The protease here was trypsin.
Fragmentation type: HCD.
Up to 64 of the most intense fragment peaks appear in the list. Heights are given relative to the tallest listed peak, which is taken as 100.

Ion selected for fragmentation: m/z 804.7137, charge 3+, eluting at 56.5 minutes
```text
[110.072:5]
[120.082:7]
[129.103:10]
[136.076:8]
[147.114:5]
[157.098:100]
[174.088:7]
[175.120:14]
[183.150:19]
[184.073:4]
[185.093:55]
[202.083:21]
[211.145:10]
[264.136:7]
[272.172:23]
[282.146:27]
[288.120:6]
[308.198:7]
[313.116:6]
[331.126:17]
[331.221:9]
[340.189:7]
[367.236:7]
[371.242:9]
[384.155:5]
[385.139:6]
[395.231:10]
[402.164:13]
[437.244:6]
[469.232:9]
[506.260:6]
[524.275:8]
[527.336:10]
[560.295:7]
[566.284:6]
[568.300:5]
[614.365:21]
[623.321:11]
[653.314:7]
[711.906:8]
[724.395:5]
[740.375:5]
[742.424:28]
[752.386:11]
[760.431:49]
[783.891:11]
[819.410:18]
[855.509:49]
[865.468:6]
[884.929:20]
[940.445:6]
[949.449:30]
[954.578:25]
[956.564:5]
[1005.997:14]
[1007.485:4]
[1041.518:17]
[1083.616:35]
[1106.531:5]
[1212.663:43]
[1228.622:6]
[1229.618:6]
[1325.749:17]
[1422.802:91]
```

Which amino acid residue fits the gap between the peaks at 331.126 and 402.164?
Subtraction gives 71.038, which matches the residue mass of alanine (A) (71.037).

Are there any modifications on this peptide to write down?
None.

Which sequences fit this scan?
NSEAIEMASYAPLFVNDNDRR, probability 0.99

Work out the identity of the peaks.
m/z 175.120: y1
m/z 331.221: y2
m/z 560.295: y4
m/z 623.321: y10 2+
m/z 740.375: y12 2+
m/z 783.891: y13 2+
m/z 819.410: y14 2+
m/z 884.929: y15 2+
m/z 949.449: y16 2+
m/z 1005.997: y17 2+
m/z 1041.518: y18 2+
m/z 202.083: b2
m/z 331.126: b3
m/z 402.164: b4
m/z 566.284: y9-NH3 2+
m/z 1228.622: y10-NH3
m/z 940.445: y16-H2O 2+
m/z 184.073: b2-H2O
m/z 313.116: b3-H2O
m/z 384.155: b4-H2O
m/z 385.139: b4-NH3
m/z 174.088: a2
m/z 288.120: int SEA
m/z 120.082: immonium F
m/z 136.076: immonium Y
m/z 1229.618: y10-NH3 13C

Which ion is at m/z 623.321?
The ion at m/z 623.321 is y10 2+, corresponding to the last 10 residues (PLFVNDNDRR), charge 2+.